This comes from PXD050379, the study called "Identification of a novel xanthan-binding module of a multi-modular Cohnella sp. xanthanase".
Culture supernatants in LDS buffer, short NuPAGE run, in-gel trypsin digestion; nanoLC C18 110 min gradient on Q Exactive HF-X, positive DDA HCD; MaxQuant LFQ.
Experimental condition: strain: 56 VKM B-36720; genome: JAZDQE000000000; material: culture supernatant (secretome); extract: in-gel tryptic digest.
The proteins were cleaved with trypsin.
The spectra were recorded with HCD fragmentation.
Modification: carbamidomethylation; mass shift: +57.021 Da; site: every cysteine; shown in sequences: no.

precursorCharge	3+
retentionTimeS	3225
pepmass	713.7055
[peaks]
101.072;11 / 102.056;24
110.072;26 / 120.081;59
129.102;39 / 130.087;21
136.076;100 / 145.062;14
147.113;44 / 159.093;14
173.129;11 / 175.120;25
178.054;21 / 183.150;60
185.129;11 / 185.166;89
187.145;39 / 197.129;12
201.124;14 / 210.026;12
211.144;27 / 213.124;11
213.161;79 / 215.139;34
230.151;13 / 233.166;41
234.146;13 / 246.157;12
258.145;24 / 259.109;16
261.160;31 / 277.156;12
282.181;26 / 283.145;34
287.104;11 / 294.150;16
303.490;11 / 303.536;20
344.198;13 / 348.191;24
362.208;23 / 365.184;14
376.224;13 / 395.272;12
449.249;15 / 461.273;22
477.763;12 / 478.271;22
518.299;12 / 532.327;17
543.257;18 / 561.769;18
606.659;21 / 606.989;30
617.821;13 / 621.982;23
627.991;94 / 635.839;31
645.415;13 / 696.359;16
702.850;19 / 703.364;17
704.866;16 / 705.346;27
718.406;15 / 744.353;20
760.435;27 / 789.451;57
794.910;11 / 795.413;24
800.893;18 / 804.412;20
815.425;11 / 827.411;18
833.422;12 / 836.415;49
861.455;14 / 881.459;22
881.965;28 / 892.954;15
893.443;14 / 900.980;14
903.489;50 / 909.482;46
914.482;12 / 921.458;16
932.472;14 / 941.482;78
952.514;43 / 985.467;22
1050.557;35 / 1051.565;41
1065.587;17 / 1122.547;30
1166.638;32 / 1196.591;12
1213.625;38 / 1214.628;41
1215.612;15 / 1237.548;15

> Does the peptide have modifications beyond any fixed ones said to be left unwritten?
Reportable modification: yes; oxidation on M19.

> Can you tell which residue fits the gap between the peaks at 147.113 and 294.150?
The match is methionine (M) with oxidation: gap 147.037, residue mass 147.035.

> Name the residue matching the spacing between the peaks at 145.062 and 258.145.
The gap equals 113.083 and corresponds to leucine or isoleucine (L/I), which has a residue mass of 113.084.

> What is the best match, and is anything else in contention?
#1 SGLPIALHLDHGSTFDIAM[Oxidation]K | firm

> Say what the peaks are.
imm H (110.07); imm F (120.08); y1-H2O (129.10); y1-NH3 (130.09); b2 (145.06); y1 (147.11); a3 (230.15); b3 (258.15); internal PIA (282.18); y2 (294.15); y3 (365.18); y4 (478.27); internal PIALH (532.33); y10++ (561.77); y17+++ (627.99); y13++ (744.35); y14++ (800.89); y15-CH4SO++ (804.41); y15-H2O++ (827.41); y15++ (836.42); y16++ (892.95); y17-CH4SO++ (909.48); b18-H2O++ (914.48); y17-H2O++ (932.47); y17++ (941.48); y9 (985.47); y11 (1237.55)